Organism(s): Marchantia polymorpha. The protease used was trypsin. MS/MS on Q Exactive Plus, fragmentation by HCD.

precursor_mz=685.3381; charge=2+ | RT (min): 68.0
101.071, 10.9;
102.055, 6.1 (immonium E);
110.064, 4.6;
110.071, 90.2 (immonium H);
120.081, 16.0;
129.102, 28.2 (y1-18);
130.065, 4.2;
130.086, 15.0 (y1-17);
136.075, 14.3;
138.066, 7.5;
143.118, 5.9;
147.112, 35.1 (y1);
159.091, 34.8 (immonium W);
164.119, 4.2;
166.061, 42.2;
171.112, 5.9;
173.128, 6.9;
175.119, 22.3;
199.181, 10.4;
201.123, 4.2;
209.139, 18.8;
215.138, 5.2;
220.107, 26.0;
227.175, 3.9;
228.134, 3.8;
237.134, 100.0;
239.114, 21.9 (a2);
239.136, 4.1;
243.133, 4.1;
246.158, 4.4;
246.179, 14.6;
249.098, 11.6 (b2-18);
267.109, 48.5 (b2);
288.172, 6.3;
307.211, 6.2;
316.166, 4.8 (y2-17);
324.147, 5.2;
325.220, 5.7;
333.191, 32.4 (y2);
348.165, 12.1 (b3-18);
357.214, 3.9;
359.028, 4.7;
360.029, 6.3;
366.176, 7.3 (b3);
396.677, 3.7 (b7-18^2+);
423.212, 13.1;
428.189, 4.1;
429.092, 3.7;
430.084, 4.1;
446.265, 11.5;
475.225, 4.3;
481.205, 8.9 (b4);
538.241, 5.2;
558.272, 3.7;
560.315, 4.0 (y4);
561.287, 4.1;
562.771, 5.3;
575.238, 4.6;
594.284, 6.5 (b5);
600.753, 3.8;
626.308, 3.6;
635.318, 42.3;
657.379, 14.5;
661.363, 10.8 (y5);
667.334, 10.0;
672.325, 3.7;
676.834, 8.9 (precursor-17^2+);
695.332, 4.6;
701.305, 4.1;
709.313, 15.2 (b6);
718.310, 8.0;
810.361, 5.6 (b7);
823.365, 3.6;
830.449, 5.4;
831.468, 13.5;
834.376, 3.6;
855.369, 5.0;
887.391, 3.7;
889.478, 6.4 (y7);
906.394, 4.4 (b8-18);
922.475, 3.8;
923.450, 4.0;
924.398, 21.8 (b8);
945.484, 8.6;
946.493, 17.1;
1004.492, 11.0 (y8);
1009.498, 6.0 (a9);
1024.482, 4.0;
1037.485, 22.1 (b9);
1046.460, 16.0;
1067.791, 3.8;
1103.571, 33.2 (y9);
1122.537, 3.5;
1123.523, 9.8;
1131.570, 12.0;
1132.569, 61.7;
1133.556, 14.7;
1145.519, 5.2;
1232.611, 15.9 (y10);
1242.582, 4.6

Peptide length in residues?
The peptide is 11 residues long.

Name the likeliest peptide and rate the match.
HEVDLDTNIWK, probability 99%

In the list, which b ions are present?
b2, b3, b4, b5, b6, b7, b8 and b9.

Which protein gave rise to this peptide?
Endoplasmic reticulum vesicle transporter C-terminal domain-containing protein (AXG93_3137s1140, A0A176W3S6), residues 96 to 106.

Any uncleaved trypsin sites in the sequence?
There are none.

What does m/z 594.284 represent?
The ion at m/z 594.284 is b5, corresponding to the first 5 residues (HEVDL), charge 1+.